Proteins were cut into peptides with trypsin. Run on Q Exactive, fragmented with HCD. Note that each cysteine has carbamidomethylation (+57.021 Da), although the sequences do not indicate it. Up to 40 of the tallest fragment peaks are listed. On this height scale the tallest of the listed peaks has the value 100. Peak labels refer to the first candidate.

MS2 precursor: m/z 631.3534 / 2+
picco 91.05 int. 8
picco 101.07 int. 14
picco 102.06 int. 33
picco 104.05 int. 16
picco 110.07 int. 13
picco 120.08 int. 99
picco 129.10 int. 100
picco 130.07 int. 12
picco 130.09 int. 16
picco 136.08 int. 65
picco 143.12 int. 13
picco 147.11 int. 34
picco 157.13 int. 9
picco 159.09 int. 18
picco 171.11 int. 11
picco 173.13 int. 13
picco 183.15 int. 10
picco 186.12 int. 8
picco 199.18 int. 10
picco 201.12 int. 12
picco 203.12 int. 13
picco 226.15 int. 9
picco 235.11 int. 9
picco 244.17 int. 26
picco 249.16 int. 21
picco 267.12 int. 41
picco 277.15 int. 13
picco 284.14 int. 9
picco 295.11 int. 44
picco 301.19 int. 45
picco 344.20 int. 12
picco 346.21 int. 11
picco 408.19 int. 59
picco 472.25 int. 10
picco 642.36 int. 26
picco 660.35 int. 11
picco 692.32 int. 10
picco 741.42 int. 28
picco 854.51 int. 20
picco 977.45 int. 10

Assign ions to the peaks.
{"y1 +K": 147.11, "y3 +PG": 301.19, "y5 +GN": 472.25, "y7 +GL": 642.36, "y8 +V": 741.42, "y9 +I": 854.51, "b2 +M[+15.9949]F": 295.11, "b3 +L": 408.19, "y1-H2O": 129.10, "y1-NH3": 130.09, "y2-H2O": 186.12, "b3-CH4SO": 344.20, "a2": 267.12, "GL-CO internal": 143.12, "GL internal": 171.11, "imm M": 104.05, "imm F": 120.08}

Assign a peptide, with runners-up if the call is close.
M[+15.9949]FLIVGLGNPGK
Chance of being right: 99%
Alternatives: none close